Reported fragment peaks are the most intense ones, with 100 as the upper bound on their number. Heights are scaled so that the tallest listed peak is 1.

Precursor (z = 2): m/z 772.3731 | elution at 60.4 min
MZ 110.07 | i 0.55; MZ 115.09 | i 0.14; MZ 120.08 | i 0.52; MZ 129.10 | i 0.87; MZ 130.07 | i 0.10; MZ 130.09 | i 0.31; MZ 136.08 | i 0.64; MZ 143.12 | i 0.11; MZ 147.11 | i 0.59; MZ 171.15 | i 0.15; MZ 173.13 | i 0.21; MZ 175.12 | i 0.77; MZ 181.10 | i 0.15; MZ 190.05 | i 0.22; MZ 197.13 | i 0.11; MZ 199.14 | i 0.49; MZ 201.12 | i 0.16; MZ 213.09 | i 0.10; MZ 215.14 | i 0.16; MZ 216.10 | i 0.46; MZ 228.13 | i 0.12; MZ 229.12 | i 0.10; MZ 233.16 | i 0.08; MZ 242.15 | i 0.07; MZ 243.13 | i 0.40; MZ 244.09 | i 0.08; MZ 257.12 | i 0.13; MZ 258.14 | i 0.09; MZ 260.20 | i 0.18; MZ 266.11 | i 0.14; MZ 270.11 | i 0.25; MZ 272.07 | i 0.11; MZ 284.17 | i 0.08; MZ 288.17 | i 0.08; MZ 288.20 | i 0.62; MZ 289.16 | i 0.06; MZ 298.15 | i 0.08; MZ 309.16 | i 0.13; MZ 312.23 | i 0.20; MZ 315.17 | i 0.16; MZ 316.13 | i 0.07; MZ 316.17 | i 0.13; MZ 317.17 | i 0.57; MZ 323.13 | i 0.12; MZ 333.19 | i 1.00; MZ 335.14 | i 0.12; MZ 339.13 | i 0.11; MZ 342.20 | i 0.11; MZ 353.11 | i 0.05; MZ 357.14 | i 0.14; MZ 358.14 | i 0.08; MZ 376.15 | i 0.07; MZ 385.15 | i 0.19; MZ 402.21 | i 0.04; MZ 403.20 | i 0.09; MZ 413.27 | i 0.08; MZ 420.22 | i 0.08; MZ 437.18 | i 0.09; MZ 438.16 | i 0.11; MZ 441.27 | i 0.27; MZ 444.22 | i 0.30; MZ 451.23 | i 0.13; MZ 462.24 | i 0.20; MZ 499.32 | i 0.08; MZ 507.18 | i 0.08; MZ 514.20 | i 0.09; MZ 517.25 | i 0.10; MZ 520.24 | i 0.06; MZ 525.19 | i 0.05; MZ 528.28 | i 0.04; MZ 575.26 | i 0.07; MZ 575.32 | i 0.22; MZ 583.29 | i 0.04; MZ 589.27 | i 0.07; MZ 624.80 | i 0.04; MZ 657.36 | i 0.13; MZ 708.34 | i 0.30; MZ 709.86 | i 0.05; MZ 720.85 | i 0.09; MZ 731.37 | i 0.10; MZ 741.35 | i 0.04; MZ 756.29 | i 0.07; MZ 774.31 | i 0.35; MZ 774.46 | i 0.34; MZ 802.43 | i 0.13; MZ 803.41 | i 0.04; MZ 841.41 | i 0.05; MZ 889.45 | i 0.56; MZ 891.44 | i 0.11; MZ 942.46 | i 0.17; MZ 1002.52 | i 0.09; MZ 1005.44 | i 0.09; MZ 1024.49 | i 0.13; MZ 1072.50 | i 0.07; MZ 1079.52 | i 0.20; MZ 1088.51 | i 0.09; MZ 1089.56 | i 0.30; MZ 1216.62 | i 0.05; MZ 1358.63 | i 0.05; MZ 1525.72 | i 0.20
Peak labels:
175.12,y1
289.16,y2
403.20,y3
517.25,y4
731.37,y6
802.43,y7
889.45,y8
1002.52,y9
1089.56,y10
708.34,y14^2+
266.11,b3-NH3
323.13,b4-NH3
437.18,b5-H2O
438.16,b5-NH3
525.19,b6-NH3
Match: QGPGDSISATINNNR (99%)
Modifications: none
Formula: C61H102N22O25
Calculated monoisotopic mass: 1542.7386 Da
Error: -4.5 ppm
Matched intensity: 16%
Backbone bonds with an ion: 10 of 14
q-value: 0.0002
Stretches of unproven order: G2-D5, T10-I11

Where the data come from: The sample analysed here came from Schistosoma mansoni. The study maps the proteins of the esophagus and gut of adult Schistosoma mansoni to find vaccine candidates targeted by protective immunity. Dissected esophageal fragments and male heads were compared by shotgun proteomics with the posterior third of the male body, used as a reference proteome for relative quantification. Conditions of this sample: material: male posterior third (back end); time: adult, 45 days after mouse infection; sex: male. Protein cleavage by trypsin.